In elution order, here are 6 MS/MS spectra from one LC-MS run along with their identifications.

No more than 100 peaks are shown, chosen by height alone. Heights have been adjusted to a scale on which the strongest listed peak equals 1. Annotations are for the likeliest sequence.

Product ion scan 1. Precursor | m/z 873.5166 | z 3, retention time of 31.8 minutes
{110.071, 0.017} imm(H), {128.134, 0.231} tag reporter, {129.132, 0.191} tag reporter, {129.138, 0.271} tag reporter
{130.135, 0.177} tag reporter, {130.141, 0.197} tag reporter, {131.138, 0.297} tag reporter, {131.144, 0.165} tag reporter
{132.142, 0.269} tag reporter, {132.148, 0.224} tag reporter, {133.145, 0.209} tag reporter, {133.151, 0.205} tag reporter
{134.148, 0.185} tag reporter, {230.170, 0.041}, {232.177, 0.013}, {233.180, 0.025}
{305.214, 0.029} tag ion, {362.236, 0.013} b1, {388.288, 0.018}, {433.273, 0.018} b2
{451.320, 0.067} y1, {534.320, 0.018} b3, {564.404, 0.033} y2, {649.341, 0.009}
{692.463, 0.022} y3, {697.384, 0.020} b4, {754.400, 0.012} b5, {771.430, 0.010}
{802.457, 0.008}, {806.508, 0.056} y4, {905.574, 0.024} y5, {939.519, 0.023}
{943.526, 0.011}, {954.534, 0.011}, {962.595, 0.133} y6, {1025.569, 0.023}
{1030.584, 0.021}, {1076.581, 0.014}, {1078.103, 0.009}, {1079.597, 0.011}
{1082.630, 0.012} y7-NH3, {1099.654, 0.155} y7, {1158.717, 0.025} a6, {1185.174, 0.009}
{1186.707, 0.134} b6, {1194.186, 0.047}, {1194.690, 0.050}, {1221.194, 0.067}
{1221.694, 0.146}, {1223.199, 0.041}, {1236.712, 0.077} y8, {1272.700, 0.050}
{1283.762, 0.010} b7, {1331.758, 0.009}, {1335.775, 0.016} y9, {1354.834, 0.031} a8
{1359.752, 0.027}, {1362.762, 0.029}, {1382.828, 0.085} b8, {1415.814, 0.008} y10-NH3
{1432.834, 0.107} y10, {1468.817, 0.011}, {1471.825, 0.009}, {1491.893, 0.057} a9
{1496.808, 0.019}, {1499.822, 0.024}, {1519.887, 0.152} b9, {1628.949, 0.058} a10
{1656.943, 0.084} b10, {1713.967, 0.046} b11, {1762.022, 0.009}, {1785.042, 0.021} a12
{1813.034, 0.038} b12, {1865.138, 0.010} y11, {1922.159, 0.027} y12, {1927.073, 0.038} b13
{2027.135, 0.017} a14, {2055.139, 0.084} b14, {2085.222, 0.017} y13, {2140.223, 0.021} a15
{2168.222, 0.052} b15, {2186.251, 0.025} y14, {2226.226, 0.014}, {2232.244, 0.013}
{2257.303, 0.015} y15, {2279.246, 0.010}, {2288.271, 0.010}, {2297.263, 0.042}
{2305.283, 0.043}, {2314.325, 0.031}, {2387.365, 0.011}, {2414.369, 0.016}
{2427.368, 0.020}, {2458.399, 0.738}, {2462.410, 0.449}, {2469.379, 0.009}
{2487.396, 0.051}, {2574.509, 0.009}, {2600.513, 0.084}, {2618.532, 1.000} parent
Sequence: (tmtpro)-GATYGK(tmtpro)PVHHGVNQLK(tmtpro) (confident)
Backbone bonds with an ion: 15 of 15 | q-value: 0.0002

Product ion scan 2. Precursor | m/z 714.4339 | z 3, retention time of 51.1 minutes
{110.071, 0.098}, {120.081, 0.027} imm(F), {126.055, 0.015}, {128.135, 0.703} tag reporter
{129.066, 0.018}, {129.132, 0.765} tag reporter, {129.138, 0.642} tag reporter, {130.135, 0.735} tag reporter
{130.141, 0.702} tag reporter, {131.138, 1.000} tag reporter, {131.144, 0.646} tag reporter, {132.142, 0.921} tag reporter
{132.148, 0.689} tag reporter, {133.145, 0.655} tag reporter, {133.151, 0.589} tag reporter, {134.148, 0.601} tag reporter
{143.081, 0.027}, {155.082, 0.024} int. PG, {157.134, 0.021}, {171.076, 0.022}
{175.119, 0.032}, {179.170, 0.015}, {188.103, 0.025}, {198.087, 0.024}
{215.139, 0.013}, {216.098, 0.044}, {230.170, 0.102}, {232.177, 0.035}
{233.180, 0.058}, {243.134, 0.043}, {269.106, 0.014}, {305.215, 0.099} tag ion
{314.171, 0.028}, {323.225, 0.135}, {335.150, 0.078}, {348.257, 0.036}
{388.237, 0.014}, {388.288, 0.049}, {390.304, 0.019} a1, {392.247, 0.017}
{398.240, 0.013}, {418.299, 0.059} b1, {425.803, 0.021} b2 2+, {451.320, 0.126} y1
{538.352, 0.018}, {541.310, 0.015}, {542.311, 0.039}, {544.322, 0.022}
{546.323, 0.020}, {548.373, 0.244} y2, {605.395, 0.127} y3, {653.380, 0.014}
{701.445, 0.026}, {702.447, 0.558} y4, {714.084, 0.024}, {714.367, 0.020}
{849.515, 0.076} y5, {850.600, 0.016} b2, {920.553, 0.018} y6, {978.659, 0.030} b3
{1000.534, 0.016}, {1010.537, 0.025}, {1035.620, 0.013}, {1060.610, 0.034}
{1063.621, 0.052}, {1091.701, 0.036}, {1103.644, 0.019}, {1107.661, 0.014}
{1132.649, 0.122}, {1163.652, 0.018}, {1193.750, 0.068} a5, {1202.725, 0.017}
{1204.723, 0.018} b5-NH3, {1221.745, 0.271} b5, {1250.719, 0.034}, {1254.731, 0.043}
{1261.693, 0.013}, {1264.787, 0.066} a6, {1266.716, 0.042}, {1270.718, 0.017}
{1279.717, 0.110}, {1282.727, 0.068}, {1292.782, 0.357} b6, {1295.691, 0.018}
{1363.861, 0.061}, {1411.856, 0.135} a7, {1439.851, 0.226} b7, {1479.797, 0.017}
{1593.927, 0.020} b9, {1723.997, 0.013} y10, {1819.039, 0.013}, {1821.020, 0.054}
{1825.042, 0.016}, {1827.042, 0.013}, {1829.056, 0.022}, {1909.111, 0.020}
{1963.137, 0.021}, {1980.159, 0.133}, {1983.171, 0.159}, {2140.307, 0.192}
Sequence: (tmtpro)-LK(tmtpro)QNEAFPGPK(tmtpro) (confident)
Backbone bonds with an ion: 9 of 10 | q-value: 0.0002

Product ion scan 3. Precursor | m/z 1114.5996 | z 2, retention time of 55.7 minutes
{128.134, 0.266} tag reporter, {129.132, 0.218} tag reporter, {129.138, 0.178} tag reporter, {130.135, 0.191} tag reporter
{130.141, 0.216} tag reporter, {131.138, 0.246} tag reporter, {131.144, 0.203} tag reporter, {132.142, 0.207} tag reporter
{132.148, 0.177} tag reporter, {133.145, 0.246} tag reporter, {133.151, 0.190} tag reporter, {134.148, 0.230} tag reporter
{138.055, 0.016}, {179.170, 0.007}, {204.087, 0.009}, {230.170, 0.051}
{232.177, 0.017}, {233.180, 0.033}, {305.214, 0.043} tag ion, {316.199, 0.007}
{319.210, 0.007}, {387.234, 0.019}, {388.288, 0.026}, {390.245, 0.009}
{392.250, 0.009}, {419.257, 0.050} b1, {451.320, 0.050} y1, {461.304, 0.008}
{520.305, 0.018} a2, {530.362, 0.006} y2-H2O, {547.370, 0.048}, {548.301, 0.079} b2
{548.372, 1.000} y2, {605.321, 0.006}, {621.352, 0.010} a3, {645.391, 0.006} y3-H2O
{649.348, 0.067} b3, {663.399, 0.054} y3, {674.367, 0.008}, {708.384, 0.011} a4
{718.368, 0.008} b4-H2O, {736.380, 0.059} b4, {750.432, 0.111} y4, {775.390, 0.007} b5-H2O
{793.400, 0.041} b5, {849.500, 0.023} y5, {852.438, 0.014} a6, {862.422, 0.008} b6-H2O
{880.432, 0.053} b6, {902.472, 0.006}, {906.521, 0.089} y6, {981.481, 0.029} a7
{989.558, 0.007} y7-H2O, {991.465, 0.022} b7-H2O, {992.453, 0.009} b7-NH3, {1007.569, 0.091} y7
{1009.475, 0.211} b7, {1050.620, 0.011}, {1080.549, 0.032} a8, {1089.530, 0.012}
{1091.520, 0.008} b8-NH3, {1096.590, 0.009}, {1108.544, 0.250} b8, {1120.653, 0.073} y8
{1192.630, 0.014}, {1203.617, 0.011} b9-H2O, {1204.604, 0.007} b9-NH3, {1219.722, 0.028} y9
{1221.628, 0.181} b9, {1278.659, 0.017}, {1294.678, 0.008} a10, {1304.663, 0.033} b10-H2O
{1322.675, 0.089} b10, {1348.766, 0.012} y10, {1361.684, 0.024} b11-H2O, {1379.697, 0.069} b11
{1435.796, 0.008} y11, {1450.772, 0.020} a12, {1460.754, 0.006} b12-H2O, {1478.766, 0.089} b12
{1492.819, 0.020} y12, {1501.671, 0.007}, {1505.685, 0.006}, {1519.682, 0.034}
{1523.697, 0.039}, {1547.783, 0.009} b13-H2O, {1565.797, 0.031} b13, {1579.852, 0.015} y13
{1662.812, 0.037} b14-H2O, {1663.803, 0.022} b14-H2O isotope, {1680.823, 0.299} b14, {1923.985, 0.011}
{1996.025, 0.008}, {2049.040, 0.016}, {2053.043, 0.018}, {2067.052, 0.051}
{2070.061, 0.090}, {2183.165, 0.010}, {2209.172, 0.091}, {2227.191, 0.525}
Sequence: (tmtpro)-NETSGSEVLTGVSDPK(tmtpro) (confident)
Backbone bonds with an ion: 15 of 15 | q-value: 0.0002

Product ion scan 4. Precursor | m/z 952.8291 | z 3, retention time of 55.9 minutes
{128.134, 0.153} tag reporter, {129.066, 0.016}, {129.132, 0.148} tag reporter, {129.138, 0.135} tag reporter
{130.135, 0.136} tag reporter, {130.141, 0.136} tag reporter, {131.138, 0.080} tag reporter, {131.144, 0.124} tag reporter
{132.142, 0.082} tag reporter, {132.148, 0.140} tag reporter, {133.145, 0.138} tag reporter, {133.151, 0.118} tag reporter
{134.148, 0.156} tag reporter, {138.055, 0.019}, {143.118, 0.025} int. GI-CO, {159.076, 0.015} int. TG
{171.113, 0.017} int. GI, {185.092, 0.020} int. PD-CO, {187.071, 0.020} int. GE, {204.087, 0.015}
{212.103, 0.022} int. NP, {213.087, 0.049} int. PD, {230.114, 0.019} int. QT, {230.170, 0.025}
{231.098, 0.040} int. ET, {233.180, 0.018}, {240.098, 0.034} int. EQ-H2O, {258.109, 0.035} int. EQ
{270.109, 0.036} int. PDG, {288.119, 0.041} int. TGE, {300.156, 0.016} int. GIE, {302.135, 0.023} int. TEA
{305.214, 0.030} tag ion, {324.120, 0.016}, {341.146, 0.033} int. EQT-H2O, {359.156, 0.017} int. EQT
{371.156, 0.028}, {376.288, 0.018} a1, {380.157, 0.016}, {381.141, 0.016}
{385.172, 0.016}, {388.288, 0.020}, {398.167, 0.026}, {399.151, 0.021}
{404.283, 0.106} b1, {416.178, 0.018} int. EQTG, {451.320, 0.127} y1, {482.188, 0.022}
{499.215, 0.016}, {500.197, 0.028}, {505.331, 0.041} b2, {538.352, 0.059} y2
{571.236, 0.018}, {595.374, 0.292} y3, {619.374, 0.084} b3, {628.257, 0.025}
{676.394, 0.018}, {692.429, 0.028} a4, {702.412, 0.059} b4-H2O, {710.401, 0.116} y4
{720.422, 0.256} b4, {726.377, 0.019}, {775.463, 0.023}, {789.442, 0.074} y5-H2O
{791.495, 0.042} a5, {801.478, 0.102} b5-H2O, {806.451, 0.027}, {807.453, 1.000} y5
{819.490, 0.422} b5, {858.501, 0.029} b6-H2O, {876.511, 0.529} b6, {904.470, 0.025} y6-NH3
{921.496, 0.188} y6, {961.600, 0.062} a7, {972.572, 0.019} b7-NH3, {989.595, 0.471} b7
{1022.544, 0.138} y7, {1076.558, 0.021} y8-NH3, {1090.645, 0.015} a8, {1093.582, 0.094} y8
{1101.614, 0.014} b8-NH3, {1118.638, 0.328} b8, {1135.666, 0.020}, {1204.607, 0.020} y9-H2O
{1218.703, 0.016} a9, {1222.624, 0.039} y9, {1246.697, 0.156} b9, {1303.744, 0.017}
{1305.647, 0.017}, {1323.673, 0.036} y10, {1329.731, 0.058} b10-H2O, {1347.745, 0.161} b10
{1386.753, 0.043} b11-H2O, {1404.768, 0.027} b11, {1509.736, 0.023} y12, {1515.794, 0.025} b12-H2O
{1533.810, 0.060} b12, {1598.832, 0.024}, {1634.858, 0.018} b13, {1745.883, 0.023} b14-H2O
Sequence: (tmtpro)-VTNTVGIEQTGETEATNPDGSK(tmtpro) (confident)
Backbone bonds with an ion: 21 of 21 | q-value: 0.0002

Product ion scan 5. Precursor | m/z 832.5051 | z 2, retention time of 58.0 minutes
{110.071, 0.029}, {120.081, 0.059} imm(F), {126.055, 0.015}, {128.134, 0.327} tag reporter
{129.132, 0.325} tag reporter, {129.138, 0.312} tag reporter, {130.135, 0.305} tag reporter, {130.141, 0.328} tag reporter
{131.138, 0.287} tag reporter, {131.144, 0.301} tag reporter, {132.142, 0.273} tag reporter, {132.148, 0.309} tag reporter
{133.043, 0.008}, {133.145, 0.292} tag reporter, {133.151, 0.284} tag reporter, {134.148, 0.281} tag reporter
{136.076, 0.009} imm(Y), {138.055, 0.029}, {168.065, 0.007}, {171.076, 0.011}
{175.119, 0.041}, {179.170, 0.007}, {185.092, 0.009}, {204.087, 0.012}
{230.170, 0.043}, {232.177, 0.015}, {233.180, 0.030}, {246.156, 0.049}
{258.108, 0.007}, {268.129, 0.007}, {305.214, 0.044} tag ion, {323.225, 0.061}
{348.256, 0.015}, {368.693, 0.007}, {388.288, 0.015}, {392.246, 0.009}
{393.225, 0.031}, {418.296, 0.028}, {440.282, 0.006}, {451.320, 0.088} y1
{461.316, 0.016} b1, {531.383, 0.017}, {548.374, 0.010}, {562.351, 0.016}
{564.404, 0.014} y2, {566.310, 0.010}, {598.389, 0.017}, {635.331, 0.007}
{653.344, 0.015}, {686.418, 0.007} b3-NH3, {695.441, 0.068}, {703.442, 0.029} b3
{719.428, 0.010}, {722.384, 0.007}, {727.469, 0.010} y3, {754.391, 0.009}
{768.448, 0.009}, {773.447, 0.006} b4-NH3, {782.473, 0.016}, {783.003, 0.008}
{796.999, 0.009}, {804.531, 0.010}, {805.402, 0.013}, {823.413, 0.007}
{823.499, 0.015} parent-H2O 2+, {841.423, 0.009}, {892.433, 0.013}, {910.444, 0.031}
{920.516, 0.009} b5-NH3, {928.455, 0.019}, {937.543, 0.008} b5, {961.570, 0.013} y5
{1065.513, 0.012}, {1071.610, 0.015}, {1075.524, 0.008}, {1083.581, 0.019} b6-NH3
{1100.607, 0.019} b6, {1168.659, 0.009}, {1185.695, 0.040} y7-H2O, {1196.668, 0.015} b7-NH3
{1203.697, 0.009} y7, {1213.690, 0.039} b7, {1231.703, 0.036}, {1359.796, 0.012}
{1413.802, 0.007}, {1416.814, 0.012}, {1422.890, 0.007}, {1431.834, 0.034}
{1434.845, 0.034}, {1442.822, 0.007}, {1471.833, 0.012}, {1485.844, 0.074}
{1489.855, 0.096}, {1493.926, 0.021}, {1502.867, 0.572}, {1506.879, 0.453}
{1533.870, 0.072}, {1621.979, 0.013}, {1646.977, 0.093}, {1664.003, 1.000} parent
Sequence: (tmtpro)-RLESFYIK(tmtpro) (probable)
Backbone bonds with an ion: 5 of 7 | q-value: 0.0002

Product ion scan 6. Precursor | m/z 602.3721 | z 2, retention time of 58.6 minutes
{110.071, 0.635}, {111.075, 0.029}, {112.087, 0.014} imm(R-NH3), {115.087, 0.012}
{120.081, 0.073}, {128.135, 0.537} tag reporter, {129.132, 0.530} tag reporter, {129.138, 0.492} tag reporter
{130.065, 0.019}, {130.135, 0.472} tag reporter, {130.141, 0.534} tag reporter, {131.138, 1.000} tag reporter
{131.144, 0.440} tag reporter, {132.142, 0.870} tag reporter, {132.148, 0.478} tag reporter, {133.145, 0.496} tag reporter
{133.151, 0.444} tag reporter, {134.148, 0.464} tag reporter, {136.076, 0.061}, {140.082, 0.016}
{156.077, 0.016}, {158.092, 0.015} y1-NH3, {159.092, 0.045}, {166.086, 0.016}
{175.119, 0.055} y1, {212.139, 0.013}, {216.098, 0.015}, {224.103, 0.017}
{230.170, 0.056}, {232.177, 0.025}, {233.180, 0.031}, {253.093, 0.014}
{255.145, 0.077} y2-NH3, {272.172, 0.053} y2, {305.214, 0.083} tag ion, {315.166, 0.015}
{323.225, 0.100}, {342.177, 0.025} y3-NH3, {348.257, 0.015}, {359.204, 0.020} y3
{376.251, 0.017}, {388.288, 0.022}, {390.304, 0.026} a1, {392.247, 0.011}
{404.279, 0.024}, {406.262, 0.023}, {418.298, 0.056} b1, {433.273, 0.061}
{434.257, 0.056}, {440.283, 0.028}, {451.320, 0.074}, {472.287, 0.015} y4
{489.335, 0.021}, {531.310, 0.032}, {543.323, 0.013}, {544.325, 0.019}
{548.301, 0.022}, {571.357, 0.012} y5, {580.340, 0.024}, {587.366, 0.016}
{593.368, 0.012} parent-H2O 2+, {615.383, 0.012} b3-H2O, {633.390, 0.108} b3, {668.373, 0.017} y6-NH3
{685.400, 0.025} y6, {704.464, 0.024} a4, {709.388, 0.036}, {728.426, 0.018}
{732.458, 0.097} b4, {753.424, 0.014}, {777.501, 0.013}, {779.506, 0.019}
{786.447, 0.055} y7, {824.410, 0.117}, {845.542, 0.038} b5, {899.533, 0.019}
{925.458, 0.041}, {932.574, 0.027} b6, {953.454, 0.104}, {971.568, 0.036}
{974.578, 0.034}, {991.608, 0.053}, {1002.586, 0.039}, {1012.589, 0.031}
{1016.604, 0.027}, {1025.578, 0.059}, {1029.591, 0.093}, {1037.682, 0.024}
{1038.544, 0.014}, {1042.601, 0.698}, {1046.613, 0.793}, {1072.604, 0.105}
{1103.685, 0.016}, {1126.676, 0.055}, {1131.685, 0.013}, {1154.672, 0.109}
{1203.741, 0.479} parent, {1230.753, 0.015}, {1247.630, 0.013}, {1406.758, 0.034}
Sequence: (tmtpro)-LTNVLSPR (probable)
Backbone bonds with an ion: 7 of 7 | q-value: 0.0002

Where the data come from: The sample originates from Rattus norvegicus. Recorded for this sample: material: hippocampus; time: aged (70 weeks old at start); tmt mix: ethanol gavage and water gavage rats; fraction: 16. Cleaved with trypsin. Mass spectrometer used: Q Exactive HF.